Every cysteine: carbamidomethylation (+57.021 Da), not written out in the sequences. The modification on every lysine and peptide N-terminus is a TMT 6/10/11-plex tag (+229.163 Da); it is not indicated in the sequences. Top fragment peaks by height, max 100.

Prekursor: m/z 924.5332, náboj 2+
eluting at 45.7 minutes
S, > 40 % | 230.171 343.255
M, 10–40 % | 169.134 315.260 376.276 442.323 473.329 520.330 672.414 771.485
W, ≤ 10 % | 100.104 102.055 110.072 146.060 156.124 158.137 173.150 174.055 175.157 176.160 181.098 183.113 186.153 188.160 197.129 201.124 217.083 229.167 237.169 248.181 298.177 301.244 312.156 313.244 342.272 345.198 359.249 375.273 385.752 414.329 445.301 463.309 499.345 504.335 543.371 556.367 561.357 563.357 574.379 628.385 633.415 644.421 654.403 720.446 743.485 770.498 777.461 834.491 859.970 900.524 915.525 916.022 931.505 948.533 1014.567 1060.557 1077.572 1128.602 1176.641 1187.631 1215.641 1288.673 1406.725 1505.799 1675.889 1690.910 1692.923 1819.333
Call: LVTEVENGGSLGSK, 0.99
Mods: only the fixed ones
Mass error: +6.1 ppm
Matched intensity: 72%
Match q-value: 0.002
Species: Mus musculus
Specificity: one end was not made by the enzyme
Residues the ladder does not order: none
Assignments: imm(E) (102.055), int. VT-H2O (183.113), int. VT (201.124), tag ion (230.171), a1 (315.260), b1 (343.255), y1-NH3 (359.249), y1 (376.276), a2 (414.329), b2 (442.323), y2-H2O (445.301), y2 (463.309), y3 (520.330), b3 (543.371), y4 (633.415), a4 (644.421), b4-H2O (654.403), b4 (672.414), y5 (720.446), a5 (743.485), b5 (771.485), y6 (777.461), y7 (834.491), b6 (900.524), parent-H2O(2+) (915.525), parent-NH3(2+) (916.022), y8-NH3 (931.505), y8 (948.533), b7 (1014.567), y9-NH3 (1060.557), y9 (1077.572), b9 (1128.602), y10 (1176.641), b10 (1215.641), y12 (1406.725), y13 (1505.799)

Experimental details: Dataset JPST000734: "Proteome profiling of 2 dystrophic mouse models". organism=Mus musculus. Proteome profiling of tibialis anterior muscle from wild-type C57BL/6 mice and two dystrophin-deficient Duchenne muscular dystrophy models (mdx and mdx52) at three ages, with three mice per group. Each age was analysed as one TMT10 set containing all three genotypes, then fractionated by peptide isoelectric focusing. Sample conditions: strain: C57BL/6 background; material: tibialis anterior muscle; health: mixed: healthy and Duchenne muscular dystrophy models; time: 16 weeks of age; multiplexed genotypes: wild type, mdx, mdx52 (3 mice each); fraction: IEF fraction 53. The digestion used trypsin. The instrument was Q Exactive, and the fragmentation method was HCD.